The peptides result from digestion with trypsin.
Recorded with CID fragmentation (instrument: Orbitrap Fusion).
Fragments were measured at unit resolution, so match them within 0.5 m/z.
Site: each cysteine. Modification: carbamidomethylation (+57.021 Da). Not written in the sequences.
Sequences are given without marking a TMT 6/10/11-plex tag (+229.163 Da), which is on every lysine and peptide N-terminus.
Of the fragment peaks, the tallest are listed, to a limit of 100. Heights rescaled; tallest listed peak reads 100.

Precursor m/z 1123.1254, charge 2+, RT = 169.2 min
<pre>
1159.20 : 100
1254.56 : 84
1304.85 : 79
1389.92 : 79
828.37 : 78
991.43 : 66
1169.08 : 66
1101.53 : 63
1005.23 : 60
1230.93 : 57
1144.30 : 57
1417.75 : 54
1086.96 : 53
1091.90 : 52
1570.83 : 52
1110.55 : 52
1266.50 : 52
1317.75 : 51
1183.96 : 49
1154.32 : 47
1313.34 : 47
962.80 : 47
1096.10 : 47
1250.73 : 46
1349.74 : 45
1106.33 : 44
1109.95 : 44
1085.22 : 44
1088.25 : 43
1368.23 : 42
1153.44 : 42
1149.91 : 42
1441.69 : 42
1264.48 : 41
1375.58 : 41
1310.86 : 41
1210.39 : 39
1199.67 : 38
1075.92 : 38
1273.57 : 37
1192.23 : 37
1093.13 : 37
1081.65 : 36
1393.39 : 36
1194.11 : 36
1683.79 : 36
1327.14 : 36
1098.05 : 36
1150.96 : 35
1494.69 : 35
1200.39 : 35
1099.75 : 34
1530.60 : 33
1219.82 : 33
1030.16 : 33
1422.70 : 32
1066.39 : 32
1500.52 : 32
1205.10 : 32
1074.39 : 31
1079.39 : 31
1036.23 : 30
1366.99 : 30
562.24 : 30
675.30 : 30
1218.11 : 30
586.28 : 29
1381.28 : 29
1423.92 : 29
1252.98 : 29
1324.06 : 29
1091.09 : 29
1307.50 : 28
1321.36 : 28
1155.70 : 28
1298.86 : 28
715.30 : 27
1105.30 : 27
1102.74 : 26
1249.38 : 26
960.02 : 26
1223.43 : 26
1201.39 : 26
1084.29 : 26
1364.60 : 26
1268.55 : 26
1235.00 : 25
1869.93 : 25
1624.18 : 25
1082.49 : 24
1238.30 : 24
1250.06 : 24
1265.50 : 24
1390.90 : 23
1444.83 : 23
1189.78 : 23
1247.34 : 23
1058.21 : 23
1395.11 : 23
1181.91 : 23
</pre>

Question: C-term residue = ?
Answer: Lysine (K).

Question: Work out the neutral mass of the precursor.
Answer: It is 2244.236 Da, since (m/z − 1.00728) × 2 gives that value.

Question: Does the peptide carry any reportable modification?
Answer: Nope.

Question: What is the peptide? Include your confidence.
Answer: QVEELYHSLLELGEK
ID confidence: 0.99

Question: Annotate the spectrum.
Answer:
y3: 562.24
b3: 586.28
y4: 675.30
b4: 715.30
b5: 828.37
b6: 991.43
y9: 1254.56
y10: 1417.75
b10: 1441.69
b11: 1570.83
b12: 1683.79
b14: 1869.93

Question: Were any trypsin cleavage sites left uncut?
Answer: Zero.

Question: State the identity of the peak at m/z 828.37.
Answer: At m/z 828.37: b5, corresponding to the first 5 residues (QVEEL), charge 1+.

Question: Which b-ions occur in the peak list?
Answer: b3, b4, b5, b6, b10, b11, b12 and b14.

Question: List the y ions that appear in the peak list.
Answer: y3, y4, y9 and y10.